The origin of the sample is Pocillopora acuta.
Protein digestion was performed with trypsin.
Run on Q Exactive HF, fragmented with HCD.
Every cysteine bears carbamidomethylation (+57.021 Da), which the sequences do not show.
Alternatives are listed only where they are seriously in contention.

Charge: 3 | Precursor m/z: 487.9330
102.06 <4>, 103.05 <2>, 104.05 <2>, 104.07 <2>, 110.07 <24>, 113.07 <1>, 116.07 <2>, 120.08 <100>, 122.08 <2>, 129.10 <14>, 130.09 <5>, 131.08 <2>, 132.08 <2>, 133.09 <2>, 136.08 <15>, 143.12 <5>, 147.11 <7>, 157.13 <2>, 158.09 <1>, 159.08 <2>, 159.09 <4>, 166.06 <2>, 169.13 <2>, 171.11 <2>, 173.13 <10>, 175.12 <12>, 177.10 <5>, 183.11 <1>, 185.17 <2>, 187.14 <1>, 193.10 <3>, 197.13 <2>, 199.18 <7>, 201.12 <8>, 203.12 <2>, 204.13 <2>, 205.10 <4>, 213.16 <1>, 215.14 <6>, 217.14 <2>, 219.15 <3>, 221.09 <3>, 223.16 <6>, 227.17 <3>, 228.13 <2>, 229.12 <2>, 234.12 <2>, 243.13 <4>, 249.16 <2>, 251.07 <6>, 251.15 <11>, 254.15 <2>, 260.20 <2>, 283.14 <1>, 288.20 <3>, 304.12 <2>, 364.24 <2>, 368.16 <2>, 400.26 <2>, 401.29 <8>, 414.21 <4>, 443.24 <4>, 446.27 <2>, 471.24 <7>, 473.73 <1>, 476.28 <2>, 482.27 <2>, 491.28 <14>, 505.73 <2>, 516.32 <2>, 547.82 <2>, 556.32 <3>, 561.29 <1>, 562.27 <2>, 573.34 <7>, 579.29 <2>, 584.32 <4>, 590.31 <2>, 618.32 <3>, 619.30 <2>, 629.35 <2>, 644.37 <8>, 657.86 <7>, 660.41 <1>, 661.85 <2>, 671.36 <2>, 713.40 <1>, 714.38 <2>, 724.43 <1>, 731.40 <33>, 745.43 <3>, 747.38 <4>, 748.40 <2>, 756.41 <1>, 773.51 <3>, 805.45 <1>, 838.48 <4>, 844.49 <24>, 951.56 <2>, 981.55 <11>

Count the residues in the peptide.
Residue count: 13.

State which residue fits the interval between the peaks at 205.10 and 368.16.
They sit 163.06 apart, and that matches tyrosine (Y) (residue mass 163.06).

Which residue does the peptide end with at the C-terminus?
That is arginine (R).

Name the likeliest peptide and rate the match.
FGYIHLSAGDLLR, near certain, 99%

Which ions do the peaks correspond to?
- H immonium, 110.07
- F immonium, 120.08
- internal SA-CO, 131.08
- Y immonium, 136.08
- y1-NH3, 158.09
- internal SA, 159.08
- internal LS-CO, 173.13
- y1, 175.12
- a2, 177.10
- internal LS-H2O, 183.11
- internal GY-CO, 193.10
- internal LL-CO, 199.18
- internal LS, 201.12
- b2, 205.10
- internal GY, 221.09
- internal IH-CO, 223.16
- internal LL, 227.17
- internal DL, 229.12
- internal IH, 251.15
- y2, 288.20
- internal IHL, 364.24
- b3, 368.16
- y3, 401.29
- internal YIH, 414.21
- internal GYIH, 471.24
- y9-H2O^2, 482.27
- y9^2, 491.28
- y4, 516.32
- y10^2, 547.82
- y5, 573.34
- y11^2, 629.35
- y6, 644.37
- y12^2, 657.86
- y7-H2O, 713.40
- y7-NH3, 714.38
- y7, 731.40
- y8, 844.49
- y9, 981.55

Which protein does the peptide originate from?
UMP-CMP kinase (PMEA_00006517, A0AAU9WK31, Pocillopora meandrina), residues 49 to 61.

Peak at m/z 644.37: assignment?
It is y6 at m/z 644.37: the last 6 residues (AGDLLR), charge 1+.

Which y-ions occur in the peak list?
y1, y2, y3, y4, y5, y6, y7, y8, y9, y10, y11 and y12.